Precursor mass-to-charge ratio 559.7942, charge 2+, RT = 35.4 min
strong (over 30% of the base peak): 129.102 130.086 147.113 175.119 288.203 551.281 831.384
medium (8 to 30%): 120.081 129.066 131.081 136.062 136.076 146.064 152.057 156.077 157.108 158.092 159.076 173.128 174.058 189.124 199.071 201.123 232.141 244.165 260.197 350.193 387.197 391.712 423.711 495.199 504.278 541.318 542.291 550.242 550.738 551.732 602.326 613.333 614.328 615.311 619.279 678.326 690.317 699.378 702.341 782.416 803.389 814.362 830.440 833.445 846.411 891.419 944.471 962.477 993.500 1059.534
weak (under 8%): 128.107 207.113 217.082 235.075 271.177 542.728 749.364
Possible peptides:
1. RESIESEIR (confidence 99%)
Mods: none
Molecular formula: C45H79N15O18
Calculated mass: 1117.5728 Da
Matched intensity: 34%
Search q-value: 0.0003
From protein: Transitional endoplasmic reticulum ATPase (VCP, P55072)
Position in protein: 700-708
Organism: Homo sapiens
Termini: one end was not made by the enzyme
Stretches of unproven order: S3-E5
Explained peaks:
y1-H2O 157.11
y1-NH3 158.09
y1 175.12
y2-NH3 271.18
y2 288.20
y4 504.28
parent-NH3++ 551.28
b5 615.31
b6 702.34
a7 803.39
b7-NH3 814.36
b7 831.38
y7 833.45
b8 944.47
y8 962.48

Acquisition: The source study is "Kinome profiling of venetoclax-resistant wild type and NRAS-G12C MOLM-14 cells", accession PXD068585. Source organism: Homo sapiens. Sample conditions: strain: MOLM-14; material: cells; genotype: NRAS G12C; extract: multiplexed kinase inhibitor bead enrichment. For digestion, trypsin was used. Tandem mass spectra were obtained on Q Exactive HF by means of HCD fragmentation.